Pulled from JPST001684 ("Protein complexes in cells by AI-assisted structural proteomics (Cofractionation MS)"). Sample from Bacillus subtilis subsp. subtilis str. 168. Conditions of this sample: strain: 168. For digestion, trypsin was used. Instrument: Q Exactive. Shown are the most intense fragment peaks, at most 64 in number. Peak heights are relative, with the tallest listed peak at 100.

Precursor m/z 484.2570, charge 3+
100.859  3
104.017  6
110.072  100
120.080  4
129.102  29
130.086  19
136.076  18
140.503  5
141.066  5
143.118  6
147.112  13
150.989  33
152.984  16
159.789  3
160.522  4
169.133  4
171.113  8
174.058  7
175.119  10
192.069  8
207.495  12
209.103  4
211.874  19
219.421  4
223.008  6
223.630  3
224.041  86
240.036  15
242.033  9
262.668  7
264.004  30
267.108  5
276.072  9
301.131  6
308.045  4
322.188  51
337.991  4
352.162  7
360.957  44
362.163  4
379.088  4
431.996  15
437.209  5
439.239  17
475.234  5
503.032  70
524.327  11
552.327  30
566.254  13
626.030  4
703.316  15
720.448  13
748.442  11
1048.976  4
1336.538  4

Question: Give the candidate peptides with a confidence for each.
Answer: RPQGIPVHEDFR - 99%

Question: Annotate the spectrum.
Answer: [(110.07, "H immonium"), (120.08, "F immonium"), (175.12, "y1"), (322.19, "y2"), (352.16, "y5(2+)"), (437.21, "y3"), (439.24, "b4"), (524.33, "a5"), (552.33, "b5"), (566.25, "y4"), (703.32, "y5"), (720.45, "a7"), (748.44, "b7")]

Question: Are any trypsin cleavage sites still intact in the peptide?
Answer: The peptide contains none.

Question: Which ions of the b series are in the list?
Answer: b4, b5 and b7.

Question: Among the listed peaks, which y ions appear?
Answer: y1, y2, y3, y4 and y5.

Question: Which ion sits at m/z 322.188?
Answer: m/z 322.188 = y2; the last 2 residues (FR), charge 1+.